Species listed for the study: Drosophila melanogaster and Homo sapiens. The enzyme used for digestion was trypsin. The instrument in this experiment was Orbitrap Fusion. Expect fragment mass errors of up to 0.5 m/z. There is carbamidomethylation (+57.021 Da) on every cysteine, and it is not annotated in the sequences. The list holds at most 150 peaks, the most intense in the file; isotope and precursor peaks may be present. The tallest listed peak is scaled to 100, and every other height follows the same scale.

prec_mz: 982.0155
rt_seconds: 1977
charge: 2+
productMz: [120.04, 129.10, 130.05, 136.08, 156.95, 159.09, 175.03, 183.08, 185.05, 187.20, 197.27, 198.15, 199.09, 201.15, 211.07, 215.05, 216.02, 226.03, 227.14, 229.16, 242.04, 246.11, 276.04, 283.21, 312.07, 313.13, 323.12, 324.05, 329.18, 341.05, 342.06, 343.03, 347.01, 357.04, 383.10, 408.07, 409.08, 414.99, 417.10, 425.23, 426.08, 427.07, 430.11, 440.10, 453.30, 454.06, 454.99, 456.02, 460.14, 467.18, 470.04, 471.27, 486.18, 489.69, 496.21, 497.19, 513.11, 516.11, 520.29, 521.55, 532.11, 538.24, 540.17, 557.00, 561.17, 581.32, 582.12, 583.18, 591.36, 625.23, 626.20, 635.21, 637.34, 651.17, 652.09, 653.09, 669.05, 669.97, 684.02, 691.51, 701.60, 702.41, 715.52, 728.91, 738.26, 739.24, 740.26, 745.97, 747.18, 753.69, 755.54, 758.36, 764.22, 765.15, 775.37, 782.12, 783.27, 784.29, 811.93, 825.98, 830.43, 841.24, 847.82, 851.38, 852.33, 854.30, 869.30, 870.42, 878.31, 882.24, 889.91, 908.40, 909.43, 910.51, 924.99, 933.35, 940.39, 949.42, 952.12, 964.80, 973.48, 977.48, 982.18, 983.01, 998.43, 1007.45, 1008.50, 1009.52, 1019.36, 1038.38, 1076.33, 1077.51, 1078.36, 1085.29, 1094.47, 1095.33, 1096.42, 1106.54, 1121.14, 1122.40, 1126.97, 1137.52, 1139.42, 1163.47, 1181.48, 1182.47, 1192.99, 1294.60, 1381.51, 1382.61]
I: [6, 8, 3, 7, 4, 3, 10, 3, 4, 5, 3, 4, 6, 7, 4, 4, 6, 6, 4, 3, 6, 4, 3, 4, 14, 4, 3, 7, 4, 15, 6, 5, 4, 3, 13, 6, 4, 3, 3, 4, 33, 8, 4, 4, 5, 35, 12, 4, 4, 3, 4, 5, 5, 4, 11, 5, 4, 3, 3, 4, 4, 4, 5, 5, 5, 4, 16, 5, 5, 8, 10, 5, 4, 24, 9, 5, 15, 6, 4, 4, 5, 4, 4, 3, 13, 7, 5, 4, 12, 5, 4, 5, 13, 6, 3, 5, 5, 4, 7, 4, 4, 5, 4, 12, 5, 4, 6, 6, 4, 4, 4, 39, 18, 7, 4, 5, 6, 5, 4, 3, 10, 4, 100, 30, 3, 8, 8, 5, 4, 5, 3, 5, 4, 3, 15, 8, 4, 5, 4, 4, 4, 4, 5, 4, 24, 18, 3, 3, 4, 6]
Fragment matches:
- 175.03: y1
- 312.07: y2
- 383.10: y3
- 496.21: y4
- 625.23: y5
- 738.26: y6
- 851.38: y7
- 908.40: y8
- 1007.45: y9
- 1094.47: y10
- 1181.48: y11
- 1294.60: y12
- 226.03: b2
- 341.05: b3
- 454.06: b4
- 582.12: b5
- 669.05: b6
- 869.30: b8
- 156.95: y1-H2O
- 1077.51: y10-NH3
- 324.05: b3-NH3
- 651.17: b6-H2O
- 764.22: b7-H2O
- 1038.38: b10-NH3
- 426.08: a4
- 841.24: a8
- 454.99: b4 M+1
- 497.19: y4 M+1
- 583.18: b5 M+1
- 669.97: b6 M+1
- 739.24: y6 M+1
- 909.43: y8 M+1
- 1078.36: y10-NH3 M+1
- 1182.47: y11 M+1
Hits:
#1 (-17.03)-QNDIQSLSSVGLLELAHR [0.99]
Modifications: cyclisation to pyroglutamate on the N-terminus | Error: -0.3 ppm | Backbone bonds with an ion: 16 of 17 | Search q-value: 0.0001 | Source protein: UDP-N-acetylglucosamine--peptide N-acetylglucosaminyltransferase 110 kDa subunit (sxc, Q7KJA9) | Location: 42-59